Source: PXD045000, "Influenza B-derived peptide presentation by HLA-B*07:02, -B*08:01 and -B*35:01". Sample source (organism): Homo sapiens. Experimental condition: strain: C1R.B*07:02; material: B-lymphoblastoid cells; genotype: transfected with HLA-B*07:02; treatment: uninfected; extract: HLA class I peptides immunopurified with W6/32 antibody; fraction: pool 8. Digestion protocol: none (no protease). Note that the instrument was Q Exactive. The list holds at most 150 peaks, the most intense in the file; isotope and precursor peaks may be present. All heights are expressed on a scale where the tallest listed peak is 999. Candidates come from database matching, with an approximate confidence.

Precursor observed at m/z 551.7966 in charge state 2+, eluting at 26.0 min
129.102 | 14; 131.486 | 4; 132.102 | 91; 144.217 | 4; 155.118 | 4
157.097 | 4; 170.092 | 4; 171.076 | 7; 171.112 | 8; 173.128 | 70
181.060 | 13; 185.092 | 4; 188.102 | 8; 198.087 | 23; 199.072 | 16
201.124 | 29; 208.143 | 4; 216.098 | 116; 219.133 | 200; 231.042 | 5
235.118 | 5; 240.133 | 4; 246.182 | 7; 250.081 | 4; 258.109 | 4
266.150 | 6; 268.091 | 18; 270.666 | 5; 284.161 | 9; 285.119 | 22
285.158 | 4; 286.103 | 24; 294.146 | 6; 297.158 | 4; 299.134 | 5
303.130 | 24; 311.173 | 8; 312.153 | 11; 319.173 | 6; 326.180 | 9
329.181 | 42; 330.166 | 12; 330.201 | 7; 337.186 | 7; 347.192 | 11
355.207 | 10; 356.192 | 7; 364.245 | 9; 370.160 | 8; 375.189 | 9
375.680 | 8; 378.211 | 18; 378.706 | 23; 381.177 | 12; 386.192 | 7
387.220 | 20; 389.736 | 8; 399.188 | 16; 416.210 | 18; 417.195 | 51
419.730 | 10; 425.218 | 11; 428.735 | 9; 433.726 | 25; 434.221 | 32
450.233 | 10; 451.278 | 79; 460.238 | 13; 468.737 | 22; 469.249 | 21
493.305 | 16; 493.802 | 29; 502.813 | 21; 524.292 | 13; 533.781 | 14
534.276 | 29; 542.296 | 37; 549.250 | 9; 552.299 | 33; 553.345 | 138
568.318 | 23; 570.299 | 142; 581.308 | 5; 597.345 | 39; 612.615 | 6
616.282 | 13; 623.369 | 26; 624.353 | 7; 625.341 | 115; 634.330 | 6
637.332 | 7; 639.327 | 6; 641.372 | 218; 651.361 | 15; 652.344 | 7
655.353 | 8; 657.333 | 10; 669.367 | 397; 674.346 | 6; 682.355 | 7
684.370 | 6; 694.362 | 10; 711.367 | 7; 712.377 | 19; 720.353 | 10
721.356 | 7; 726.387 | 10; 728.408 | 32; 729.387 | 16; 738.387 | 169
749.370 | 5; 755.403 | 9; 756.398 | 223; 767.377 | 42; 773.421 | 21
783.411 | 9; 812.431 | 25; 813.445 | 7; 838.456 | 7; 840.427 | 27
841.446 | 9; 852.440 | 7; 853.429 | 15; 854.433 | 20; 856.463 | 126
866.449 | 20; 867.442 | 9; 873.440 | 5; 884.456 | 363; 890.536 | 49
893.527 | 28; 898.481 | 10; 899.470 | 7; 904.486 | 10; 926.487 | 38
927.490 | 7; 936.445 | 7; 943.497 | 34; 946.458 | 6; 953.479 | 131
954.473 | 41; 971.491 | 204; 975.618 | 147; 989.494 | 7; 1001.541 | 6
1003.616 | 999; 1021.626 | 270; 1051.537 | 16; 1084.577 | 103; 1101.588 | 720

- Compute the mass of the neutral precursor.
  Evaluating 2 × (m/z − 1.00728) gives 1101.579 Da.

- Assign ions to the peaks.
  y1 +I (132.10) | y2 +S (219.13) | y3 +Q (347.19) | y4 +S (434.22) | y8 (904.49) | y9 +P (1001.54) | b3 +TPR (355.21) | b4 +N (469.25) | b5 +T (570.30) | b6 +V (669.37) | b7 +S (756.40) | b7^2 (378.71) | b8 +Q (884.46) | b9 +S (971.49) | y2-18 (201.12) | y3-18 (329.18) | y3-17 (330.17) | y4-18 (416.21) | y4-17 (417.20) | b6-18 (651.36) | b6-17 (652.34) | b6-18^2 (326.18) | b7-18 (738.39) | b8-18 (866.45) | b8-18^2 (433.73) | b9-18 (953.48) | a2 (171.11) | a6 (641.37) | a7 (728.41) | a8 (856.46) | a9 (943.50) | int. SQS-18 (285.12) | int. SQS (303.13) | int. PRNTV (568.32) | int. PRNTVS (655.35)

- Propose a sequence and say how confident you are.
    TPRNTVSQSI [very strong]

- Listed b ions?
  b3, b4, b5, b6, b7, b8 and b9.

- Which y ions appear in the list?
  y1, y2, y3, y4, y8 and y9.

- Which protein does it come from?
  Eukaryotic translation initiation factor 2A (EIF2A, Q9BY44), residues 518 to 527.